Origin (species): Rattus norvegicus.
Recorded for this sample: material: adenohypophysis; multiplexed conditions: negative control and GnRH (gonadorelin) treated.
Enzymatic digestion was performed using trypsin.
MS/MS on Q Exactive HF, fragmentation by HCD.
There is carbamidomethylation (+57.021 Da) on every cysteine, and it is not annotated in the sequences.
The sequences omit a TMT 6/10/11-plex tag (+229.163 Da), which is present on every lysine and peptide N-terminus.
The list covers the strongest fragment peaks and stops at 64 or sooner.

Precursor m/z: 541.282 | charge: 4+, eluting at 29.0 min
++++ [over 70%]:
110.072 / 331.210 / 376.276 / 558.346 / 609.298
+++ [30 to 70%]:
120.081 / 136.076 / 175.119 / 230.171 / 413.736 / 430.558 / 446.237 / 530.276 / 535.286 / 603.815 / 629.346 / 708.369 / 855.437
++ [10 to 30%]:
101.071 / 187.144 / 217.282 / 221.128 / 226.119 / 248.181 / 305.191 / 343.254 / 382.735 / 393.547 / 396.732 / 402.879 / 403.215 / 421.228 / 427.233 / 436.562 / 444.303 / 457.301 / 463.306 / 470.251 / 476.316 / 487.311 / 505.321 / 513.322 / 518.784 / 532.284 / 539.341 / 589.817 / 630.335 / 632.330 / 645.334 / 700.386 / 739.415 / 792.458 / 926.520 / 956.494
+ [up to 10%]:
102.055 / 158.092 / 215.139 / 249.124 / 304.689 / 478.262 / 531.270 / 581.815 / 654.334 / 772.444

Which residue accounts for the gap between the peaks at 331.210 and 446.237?
Peak-to-peak difference 115.027; matches asparagine (N) with deamidation, residue mass 115.027.

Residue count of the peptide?
16 residues in total.

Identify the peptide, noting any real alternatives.
TLNPHYNHTFVYN(+0.98)GVR
Probability correct: 0.98

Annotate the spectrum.
  331.210 y3
  110.072 imm. H
  609.298 y5
  558.346 b3
  120.081 imm. F
  708.369 y6
  230.171 tag ion
  535.286 b7^2
  175.119 y1
  136.076 imm. Y
  855.437 y7
  446.237 y4
  603.815 b8^2
  645.334 b9-18^2
  444.303 b2
  436.562 b9^3
  221.128 int. TF-28
  396.732 b5^2
  403.215 b8^3 isotope
  402.879 b8^3
  792.458 b5
  956.494 y8
  478.262 b6^2
  249.124 int. TF
  654.334 b9^2
  158.092 y1-17